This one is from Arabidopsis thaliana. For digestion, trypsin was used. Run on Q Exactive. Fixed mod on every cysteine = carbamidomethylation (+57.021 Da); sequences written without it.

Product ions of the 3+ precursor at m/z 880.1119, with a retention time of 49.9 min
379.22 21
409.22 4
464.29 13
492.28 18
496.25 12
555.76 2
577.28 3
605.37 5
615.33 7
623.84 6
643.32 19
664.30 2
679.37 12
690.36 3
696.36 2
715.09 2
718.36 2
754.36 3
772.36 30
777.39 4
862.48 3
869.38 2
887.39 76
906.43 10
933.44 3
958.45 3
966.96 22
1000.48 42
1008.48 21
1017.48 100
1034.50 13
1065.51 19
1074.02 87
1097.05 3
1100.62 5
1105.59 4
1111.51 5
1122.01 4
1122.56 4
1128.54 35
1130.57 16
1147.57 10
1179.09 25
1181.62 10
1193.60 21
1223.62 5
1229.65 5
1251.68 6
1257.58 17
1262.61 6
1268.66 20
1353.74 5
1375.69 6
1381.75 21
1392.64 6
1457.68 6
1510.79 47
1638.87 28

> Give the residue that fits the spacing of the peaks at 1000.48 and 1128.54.
They sit 128.06 apart, and that matches glutamine (Q) (residue mass 128.06).

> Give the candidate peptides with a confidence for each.
1) [-17.0265]-QGIPLITGRFDSLEQLDEFSRSF (0.99)

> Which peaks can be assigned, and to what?
| m/z | ion |
|---|---|
| 409.22 | y3 |
| 464.29 | a5 |
| 492.28 | b5 |
| 496.25 | y4 |
| 555.76 | y9-H2O^2+ |
| 605.37 | b6 |
| 643.32 | y5 |
| 754.36 | y6-H2O |
| 772.36 | y6 |
| 869.38 | y7-H2O |
| 887.39 | y7 |
| 958.45 | y16-NH3^2+ |
| 966.96 | y16^2+ |
| 1000.48 | y8 |
| 1008.48 | y17-H2O^2+ |
| 1017.48 | y17^2+ |
| 1065.51 | y18-NH3^2+ |
| 1074.02 | y18^2+ |
| 1111.51 | y9-NH3 |
| 1128.54 | y9 |
| 1130.57 | y19^2+ |
| 1179.09 | y20^2+ |
| 1181.62 | b11 |
| 1193.60 | b21^2+ |
| 1257.58 | y10 |
| 1268.66 | b12 |
| 1381.75 | b13 |
| 1457.68 | y12 |
| 1510.79 | b14 |
| 1638.87 | b15 |

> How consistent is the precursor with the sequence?
The calculated m/z comes out at 880.1098, for an error of +2.4 ppm.

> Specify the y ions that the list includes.
y3, y4, y5, y6, y7, y8, y9, y10, y12, y16, y17, y18, y19 and y20.

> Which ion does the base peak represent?
For m/z 1017.48, the assignment is y17^2+: the last 17 residues (TGRFDSLEQLDEFSRSF), charge 2+.